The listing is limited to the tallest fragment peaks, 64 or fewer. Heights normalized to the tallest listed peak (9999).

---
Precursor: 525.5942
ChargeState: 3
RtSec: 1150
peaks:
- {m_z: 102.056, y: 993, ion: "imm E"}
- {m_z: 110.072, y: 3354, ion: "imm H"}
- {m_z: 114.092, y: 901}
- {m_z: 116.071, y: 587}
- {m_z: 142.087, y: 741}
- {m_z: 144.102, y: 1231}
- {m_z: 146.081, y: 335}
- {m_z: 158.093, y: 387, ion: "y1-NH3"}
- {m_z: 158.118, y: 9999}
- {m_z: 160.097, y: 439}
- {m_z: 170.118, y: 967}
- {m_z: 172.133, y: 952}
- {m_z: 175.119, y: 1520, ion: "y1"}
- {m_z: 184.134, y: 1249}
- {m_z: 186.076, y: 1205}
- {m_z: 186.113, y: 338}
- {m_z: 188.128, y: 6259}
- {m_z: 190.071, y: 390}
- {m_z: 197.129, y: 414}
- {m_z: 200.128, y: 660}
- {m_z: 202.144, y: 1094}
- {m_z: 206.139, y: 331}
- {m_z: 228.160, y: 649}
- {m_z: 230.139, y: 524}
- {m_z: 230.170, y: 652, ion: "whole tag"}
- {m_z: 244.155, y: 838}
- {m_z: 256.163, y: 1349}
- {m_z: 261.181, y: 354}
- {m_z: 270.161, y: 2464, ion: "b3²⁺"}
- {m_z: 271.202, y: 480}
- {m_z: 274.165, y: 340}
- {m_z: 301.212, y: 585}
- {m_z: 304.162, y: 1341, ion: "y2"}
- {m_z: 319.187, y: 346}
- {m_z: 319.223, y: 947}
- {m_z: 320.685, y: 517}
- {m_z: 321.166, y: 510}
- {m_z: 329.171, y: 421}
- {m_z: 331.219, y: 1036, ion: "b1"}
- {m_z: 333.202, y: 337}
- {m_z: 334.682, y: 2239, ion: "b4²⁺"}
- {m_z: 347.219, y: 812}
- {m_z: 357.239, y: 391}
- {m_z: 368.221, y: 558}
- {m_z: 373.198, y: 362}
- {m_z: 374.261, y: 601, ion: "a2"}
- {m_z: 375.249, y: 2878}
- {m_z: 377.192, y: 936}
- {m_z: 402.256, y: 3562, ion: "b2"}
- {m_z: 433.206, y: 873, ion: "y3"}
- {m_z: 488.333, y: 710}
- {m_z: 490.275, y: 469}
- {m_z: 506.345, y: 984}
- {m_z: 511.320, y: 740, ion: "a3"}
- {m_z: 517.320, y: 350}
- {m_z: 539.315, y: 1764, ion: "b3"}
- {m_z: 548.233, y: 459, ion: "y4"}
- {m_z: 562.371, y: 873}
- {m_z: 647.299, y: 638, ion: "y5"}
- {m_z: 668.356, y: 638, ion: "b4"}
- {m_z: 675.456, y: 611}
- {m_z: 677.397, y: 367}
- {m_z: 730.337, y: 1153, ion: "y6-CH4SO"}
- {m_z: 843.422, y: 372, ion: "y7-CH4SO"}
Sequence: [TMT6plex]-TAHEIM[Oxidation]VDEER (99%)
Modified residues: a TMT 6/10/11-plex tag on the N-terminus and oxidation on M6 | Elemental formula: C62[13C]4H108N17[15N]O24S | Calculated mass: 1573.7609 Da | Share of listed intensity explained: 35% | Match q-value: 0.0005 | From protein: Large ribosomal subunit protein uL1m (Mrpl1, Q99N96) | Location: 244-254 | Protein's organism: Mus musculus | Neutral mass: 1573.761 Da | Residues the ladder does not order: I5-M6

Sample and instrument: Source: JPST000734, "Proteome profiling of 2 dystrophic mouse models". Material from Mus musculus was analysed. Recorded for this sample: strain: C57BL/6 background; material: tibialis anterior muscle; health: mixed: healthy and Duchenne muscular dystrophy models; multiplexed genotypes: wild type, mdx, mdx52 (3 mice each); fraction: IEF fraction 47. Proteins were digested with trypsin. Tandem mass spectra were obtained on Q Exactive by means of HCD fragmentation.